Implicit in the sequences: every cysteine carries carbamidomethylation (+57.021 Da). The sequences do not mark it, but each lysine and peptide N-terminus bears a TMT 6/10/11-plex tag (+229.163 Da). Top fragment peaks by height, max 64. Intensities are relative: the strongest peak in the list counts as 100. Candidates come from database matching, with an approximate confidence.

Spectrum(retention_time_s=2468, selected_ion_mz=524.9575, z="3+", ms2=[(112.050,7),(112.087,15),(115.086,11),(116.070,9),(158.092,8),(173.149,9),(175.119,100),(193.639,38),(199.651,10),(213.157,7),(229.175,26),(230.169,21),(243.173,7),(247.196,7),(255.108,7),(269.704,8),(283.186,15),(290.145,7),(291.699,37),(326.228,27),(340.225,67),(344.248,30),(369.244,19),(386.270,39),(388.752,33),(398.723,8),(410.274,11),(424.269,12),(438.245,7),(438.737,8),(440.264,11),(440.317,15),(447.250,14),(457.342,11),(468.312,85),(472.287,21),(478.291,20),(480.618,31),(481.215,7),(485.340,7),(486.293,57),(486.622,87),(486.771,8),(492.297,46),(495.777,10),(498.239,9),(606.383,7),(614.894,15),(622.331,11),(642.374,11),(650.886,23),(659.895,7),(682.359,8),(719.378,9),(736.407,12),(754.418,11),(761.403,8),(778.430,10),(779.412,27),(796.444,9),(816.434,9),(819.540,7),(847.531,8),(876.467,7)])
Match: RVPPPALS[Phospho]RDR
Match confidence: 0.99
Other candidates: none close
Precursor error: +0.4 ppm | Matched intensity: 50% | Backbone bonds with an ion: 8 of 10 | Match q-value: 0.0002 | Organism: Homo sapiens | Precursor neutral mass: 1571.851 Da
Peaks accounted for: y1+ +R (175.119), y2+ +D (290.145), b1+ +R (386.270), b1++ (193.639), b2+ +V (485.340), b2++ (243.173), b3++ +P (291.699), b4++ +P (340.225), b5++ +P (388.752), b6+ +A (847.531), b6++ (424.269), y1-NH3+ (158.092), y7-H3PO4+ (796.444), y7-H3PO4++ (398.723), y8-H3PO4++ (447.250), y9-H3PO4++ (495.777), b2-NH3+ (468.312), b3-NH3++ (283.186), b10-H3PO4++ (650.886), a2+ (457.342), a6+ (819.540), precursor-H3PO4+++ (492.297), Imm-R-NH3 (112.087), tag ion (230.169)

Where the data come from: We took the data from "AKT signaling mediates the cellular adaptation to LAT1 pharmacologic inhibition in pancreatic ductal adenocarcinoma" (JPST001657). Sample species: Homo sapiens. Proteolytic enzyme: trypsin. For these measurements the instrument was Q Exactive.